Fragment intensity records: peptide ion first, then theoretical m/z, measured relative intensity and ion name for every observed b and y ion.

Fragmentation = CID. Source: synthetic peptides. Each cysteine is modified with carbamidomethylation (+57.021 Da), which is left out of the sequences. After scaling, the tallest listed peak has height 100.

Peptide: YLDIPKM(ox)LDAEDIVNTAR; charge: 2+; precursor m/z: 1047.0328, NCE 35
392.182;17 b3
461.247;9 y4
560.315;9 y5
673.399;31 y6
746.377;6 y13++
788.426;14 y7
794.904;100 y14++
851.446;40 y15++
877.449;6 b7
908.959;14 y16++
917.469;11 y8
965.501;6 y17++
988.506;51 y9
990.533;9 b8
1103.533;17 y10
1105.560;17 b9
1216.617;20 y11
1363.652;14 y12
1420.667;11 b12
1491.747;3 y13
1588.800;46 y14

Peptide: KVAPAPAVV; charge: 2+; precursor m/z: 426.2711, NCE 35
217.155;6 y2
228.171;3 b2
234.152;1 b5++
282.679;1 b6++
299.208;15 b3
318.197;9 b7++
367.732;100 b8++
385.245;13 y4
396.261;2 b4
467.298;13 b5
553.334;19 y6
564.350;1 b6
624.372;3 y7
635.388;22 b7
734.456;46 b8

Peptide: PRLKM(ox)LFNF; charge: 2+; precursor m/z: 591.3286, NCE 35
248.174;2 b4++
254.161;24 b2
280.129;33 y2
321.691;1 b5++
367.245;8 b3
378.233;13 b6++
408.210;9 y6++
427.198;23 y3
451.768;65 b7++
464.752;3 y7++
495.340;55 b4
508.789;100 b8++
540.282;8 y4
542.802;8 y8++
642.376;33 b5
687.317;8 y5
755.460;46 b6
815.412;4 y6
902.528;94 b7
928.496;10 y7
1016.571;4 b8

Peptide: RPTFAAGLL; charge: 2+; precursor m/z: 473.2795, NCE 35
245.186;3 y2
254.161;4 b2
302.207;2 y3
322.679;2 b6++
351.190;6 b7++
373.245;3 y4
407.732;100 b8++
502.277;2 b4
573.314;4 b5
644.352;8 b6
692.398;2 y7
701.373;23 b7
814.457;41 b8

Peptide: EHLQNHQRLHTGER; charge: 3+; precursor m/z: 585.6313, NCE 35
175.119;10 y1
267.109;29 b2
380.193;10 b3
434.741;10 y7++
462.231;19 y4
498.770;24 y8++
508.251;19 b4
567.300;100 y9++
578.802;5 b9++
599.290;5 y5
624.321;33 y10++
688.351;33 y11++
744.893;71 y12++
790.887;19 b13++

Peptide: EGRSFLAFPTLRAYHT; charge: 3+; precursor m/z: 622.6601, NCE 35
257.124;1 y2
343.172;1 b3
381.201;2 b7++
420.188;7 y3
430.204;1 b4
454.735;4 b8++
479.759;15 y8++
503.261;2 b9++
553.785;8 b10++
577.273;7 b5
588.812;34 y10++
647.326;2 y5
688.378;3 b12++
690.357;3 b6
723.896;8 b13++
760.410;3 y6
761.394;28 b7
762.404;12 y13++
805.428;100 b14++
861.458;5 y7
873.957;18 b15++
908.462;27 b8
958.510;23 y8

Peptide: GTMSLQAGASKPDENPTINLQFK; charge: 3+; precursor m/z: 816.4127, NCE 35
294.181;2 y2
377.149;2 b4
422.240;2 y3
480.779;13 y8++
490.233;5 b5
535.324;3 y4
537.801;3 y9++
602.322;1 y10++
618.292;5 b6
649.367;15 y5
659.836;1 y11++
687.322;3 b14++
689.329;15 b7
708.362;47 y12++
744.343;24 b15++
746.350;4 b8
762.451;7 y6
772.409;27 y13++
792.870;3 b16++
843.394;4 b17++
851.444;15 y15++
863.499;8 y7
879.955;100 y16++
899.936;1 b18++
904.419;10 b10
915.473;65 y17++
956.957;1 b19++
960.551;42 y8
979.503;57 y18++
1013.499;4 b20++
1032.514;18 b11
1036.045;18 y19++
1074.594;7 y9
1077.528;4 b21++
1079.561;17 y20++
1145.081;3 y21++
1151.063;5 b22++
1203.637;2 y10
1244.594;1 b13
1373.637;3 b14
1415.717;4 y12
1487.679;6 b15

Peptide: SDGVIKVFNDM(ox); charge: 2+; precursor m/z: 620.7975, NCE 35
203.066;4 b2
260.088;10 b3
281.080;10 y2
359.156;31 b4
385.181;2 y6++
395.123;24 y3
441.723;5 y7++
472.240;44 b5
491.257;3 y8++
519.768;9 y9++
538.275;3 b10++
542.192;24 y4
577.282;4 y10++
600.335;12 b6
641.260;29 y5
699.404;25 b7
769.355;53 y6
846.472;42 b8
882.439;100 y7
960.515;16 b9
981.507;4 y8
1038.529;7 y9
1075.542;11 b10

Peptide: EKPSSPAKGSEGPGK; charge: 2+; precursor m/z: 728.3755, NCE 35
301.187;2 y3
355.198;1 b3
358.208;10 y4
442.230;1 b4
507.764;3 y11++
529.262;2 b5
551.280;3 y12++
574.283;2 y6
599.807;100 y13++
626.812;1 b13++
631.305;16 y7
655.323;2 b14++
663.854;18 y14++
697.352;3 b7
825.446;2 b8
830.437;1 y9
927.489;17 y10
1014.521;2 y11
1098.543;4 b11
1155.564;2 b12
1198.606;23 y13

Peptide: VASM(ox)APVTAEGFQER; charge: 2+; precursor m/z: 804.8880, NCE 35
304.162;2 y2
405.180;3 b4
432.220;7 y3
476.217;13 b5
567.283;4 y10++
573.270;2 b6
579.289;3 y4
602.801;4 y11++
636.310;21 y5
672.339;11 b7
676.319;4 y12++
719.835;33 y13++
755.354;8 y14++
765.353;19 y6
773.386;16 b8
836.390;18 y7
844.423;7 b9
937.437;29 y8
973.466;9 b10
1030.487;2 b11
1036.506;3 y9
1133.559;100 y10
1177.556;5 b12
1204.596;17 y11
1305.614;2 b13
1434.657;2 b14

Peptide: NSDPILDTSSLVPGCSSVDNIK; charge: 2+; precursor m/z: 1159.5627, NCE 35
489.267;1 y4
640.330;2 b6
755.357;2 b7
762.399;1 y7
856.405;1 b8
943.437;2 b9
979.451;2 y9
1030.469;2 b10
1059.025;2 y20++
1076.504;100 y10
1143.553;10 b11
1175.573;11 y11
1242.621;34 b12
1288.657;2 y12
1375.689;2 y13
1462.721;1 y14
1563.768;1 y15
1678.795;2 y16

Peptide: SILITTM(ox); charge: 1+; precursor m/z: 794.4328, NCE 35
267.101;24 y2
314.207;20 b3
368.149;100 y3
427.292;30 b4
481.233;68 y4
528.339;54 b5
594.317;66 y5
629.387;38 b6